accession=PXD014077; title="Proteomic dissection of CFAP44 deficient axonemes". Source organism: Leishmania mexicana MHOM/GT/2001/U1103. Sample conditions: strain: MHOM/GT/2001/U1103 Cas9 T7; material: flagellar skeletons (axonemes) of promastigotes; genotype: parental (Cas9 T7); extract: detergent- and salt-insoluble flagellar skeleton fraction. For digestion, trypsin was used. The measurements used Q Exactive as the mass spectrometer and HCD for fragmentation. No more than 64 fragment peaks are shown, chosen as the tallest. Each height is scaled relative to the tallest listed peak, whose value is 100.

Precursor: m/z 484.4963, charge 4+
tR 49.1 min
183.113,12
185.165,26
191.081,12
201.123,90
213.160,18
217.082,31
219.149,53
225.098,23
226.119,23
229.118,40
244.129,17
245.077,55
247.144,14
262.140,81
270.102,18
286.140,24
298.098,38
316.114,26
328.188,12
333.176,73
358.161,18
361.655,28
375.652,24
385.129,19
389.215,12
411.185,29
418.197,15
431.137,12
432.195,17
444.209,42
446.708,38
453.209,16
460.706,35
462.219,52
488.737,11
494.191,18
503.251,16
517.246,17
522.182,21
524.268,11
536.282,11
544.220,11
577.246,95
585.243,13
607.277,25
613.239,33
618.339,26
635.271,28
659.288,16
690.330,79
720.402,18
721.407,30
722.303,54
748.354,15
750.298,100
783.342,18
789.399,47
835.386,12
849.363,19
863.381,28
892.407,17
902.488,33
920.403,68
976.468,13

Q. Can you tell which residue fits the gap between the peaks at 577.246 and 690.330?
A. A difference of 113.084 is observed; it matches leucine or isoleucine (L/I), residue mass 113.084.

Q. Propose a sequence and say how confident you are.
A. AVDLSHC[Carbamidomethyl]HILVLDEADK
Confidence: 0.99

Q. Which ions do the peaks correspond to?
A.
- y5, 577.246
- y2, 262.140
- y6, 690.330
- y3, 333.176
- b8, 920.403
- y4, 462.219
- y7, 789.399
- y4-H2O, 444.209
- b8++, 460.706
- y8, 902.488
- internal DEA, 316.114
- b3, 286.140
- internal SHC[Carbamidomethyl], 385.129
- b7, 783.342
- internal LDE, 358.161
- b9++, 517.246
- y2-H2O, 244.129
- a8, 892.407
- internal DLSH, 453.209
- internal VDL, 328.188
- internal C[Carbamidomethyl]HIL, 524.268

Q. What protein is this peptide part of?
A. Probable eukaryotic initiation factor 4A (LMXM_34_0370, E9B5S5), residues 168 to 184.

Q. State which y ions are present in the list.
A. y2, y3, y4, y5, y6, y7 and y8.

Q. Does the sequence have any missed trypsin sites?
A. None.

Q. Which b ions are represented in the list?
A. b3, b7, b8 and b9.